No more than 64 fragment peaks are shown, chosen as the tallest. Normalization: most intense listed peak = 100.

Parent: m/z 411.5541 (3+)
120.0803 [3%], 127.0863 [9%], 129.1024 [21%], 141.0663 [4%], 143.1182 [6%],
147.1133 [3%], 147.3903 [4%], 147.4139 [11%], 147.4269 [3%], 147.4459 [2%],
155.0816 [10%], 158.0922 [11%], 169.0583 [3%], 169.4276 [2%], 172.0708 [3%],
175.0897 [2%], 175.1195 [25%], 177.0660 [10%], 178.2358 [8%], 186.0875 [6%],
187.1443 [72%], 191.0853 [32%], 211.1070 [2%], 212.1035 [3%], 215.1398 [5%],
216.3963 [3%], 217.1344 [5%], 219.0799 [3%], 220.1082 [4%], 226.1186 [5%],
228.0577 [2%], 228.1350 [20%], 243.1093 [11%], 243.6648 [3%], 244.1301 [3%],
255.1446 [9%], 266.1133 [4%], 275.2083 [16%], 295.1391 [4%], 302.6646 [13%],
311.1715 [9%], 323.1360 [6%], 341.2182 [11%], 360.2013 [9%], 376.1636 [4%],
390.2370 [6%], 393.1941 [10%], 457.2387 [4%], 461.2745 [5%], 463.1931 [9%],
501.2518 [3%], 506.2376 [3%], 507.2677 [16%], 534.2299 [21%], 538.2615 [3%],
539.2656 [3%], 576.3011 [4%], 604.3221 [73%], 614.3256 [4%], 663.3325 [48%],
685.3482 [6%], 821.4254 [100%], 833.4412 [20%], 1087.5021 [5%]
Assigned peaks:
* 147.1133 = y1 +K
* 275.2083 = y2 +K
* 390.2370 = y3 +D
* 461.2745 = y4 +A
* 576.3011 = y5 +D
* 663.3325 = y6 +S
* 833.4412 = y8 +GL
* 215.1398 = b2 +TL
* 457.2387 = b5 +ANG
* 129.1024 = y1-H2O
* 501.2518 = y10-NH3²⁺
* 187.1443 = a2
* 243.1093 = int ANG
Possible sequences:
1) TLANGLSDADKK (confidence 99%)
Modified residues: none
Mass error: -0.3 ppm
Cleavages seen: 9 of 11
Protein match: Protein claret segregational-like (LOC113506225, A0A7E5WVL1)
Stretches of unproven order: T1-L2, A3-N4

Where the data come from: Species in the dataset: Spodoptera frugiperda and Trichoplusia ni. Conditions of this sample: strain: High Five; material: cells; extract: tryptic peptides, high pH reversed-phase prefractionated; method: MaxQuant Andromeda peak list, HCD FTMS. Protease: trypsin. The peak lists were processed by MaxQuant, which moves fragments of known charge to their 1+ m/z.